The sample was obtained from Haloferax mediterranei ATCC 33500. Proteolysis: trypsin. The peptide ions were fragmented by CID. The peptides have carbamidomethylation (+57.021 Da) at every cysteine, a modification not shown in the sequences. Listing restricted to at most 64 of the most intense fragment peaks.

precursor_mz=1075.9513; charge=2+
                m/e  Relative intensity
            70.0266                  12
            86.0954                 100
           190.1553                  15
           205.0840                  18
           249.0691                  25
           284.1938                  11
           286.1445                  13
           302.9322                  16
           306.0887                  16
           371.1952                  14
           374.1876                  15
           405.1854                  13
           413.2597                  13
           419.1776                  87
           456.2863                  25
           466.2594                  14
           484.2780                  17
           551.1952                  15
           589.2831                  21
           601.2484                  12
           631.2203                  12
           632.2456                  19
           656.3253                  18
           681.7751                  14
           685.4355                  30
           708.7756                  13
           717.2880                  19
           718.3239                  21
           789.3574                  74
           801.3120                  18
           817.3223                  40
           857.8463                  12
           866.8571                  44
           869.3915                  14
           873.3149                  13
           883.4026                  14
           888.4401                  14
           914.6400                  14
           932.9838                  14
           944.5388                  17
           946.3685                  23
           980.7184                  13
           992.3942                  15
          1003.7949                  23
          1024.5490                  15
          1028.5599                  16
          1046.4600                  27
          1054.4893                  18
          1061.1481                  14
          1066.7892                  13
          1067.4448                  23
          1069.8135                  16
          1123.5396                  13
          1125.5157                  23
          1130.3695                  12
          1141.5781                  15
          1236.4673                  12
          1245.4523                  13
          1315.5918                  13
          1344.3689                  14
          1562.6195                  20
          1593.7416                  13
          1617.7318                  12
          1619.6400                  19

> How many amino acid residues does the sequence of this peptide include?
Number of residues: 21.

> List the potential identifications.
ESSDDPSVEDMAVAEGILGDD
Reliability: secure, 99%

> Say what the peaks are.
86.0954 → immonium L/I
419.1776 → y4
789.3574 → y8
817.3223 → b8
249.0691 → y2
1067.4448 → precursor-NH3^2
946.3685 → b9
718.3239 → y7
589.2831 → y6
1562.6195 → b15
1619.6400 → b16
888.4401 → y9
371.1952 → internal AVAE
1245.4523 → b12-H2O
631.2203 → b6
1617.7318 → y16

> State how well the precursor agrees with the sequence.
From the calculated m/z, 1075.9495, an error of +1.6 ppm follows.

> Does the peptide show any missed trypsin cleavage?
There are none.